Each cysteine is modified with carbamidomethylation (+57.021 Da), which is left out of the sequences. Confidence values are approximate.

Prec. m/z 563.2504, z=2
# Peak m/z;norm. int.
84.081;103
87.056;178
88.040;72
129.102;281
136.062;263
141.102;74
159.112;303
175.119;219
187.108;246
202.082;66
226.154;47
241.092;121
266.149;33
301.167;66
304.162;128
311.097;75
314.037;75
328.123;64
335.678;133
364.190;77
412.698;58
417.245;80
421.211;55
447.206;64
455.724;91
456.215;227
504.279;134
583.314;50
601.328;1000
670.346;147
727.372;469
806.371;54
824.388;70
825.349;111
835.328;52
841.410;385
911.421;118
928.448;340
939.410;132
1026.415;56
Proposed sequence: VSNGS(ph)PSLER
Reliability: 0.99
Modified residues: phosphorylation on S5
Elemental formula: C42H73N14O20P
Calculated monoisotopic mass: 1124.4863 Da
Precursor error: -0.1 ppm
Matched intensity: 67%
Backbone bonds with an ion: 8 of 9
Fragment annotation: 87.056 (immonium N), 159.112 (a2), 175.119 (y1), 187.108 (b2), 202.082 (int. SN), 301.167 (y5^2+), 304.162 (y2), 335.678 (y6-98^2+), 364.190 (y7-98^2+), 417.245 (y3), 421.211 (y8-98^2+), 504.279 (y4), 583.314 (y5-18), 601.328 (y5), 670.346 (y6-98), 727.372 (y7-98), 825.349 (y7), 841.410 (y8-98), 928.448 (y9-98), 1026.415 (y9)

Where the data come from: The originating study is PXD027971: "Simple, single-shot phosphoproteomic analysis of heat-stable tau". The study covers Macaca mulatta and Rattus norvegicus. Recorded for this sample: material: dorsolateral prefrontal cortex; time: 7 years of age; age group: young; extract: heat-stable fraction, TiO2 phosphopeptide enrichment. Peptides were produced with trypsin as the protease. MS/MS acquired on Q Exactive.